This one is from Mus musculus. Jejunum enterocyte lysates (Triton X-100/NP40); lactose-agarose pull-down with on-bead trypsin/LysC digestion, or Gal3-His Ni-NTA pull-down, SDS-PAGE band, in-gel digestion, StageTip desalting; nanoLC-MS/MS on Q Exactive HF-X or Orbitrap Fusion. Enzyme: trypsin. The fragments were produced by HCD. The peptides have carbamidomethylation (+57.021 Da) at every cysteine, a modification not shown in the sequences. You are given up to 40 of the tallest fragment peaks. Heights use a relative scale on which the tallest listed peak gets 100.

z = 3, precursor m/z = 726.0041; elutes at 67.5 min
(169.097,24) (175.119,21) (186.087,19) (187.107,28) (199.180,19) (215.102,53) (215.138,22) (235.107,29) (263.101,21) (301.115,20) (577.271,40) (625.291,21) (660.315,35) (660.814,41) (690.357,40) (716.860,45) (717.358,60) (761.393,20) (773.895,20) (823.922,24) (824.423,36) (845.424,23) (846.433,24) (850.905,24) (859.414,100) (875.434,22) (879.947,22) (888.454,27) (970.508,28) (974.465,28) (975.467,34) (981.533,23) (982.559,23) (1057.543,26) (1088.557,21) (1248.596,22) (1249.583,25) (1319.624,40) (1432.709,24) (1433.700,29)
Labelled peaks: y1+ 175.119, a2+ 215.102, y4+ 577.271, y5+ 690.357, y6+ 761.393, y14-NH3++ 850.905, y14++ 859.414, y7+ 875.434
Likeliest peptide: [+42.0106]-EATDPRPYEAENAIESWR
Match confidence: outside chance, 35%